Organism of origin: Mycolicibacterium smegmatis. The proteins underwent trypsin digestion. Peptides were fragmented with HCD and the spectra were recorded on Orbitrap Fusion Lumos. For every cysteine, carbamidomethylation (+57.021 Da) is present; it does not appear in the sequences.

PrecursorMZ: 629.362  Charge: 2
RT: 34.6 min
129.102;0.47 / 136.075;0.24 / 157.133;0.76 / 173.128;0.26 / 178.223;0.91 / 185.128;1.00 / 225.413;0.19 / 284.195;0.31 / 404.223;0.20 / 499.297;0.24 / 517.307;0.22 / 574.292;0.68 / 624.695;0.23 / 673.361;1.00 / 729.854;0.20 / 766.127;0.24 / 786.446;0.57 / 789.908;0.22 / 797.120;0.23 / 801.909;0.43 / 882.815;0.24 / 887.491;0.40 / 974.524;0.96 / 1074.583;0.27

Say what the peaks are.
y5 574.292
y6 673.361
y7 786.446
y8 887.491
y9 974.524
b2 185.128
b3 284.195
a2 157.133

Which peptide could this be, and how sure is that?
AIVSTIVVNEGR
Estimated probability: 99%

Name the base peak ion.
The peak at m/z 673.361 belongs to y6, i.e. the last 6 residues (VVNEGR), charge 1+.

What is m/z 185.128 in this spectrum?
m/z 185.128 is identified as b2, representing the first 2 residues (AI), charge 1+.

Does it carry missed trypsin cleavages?
No.

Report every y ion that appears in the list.
y5, y6, y7, y8 and y9.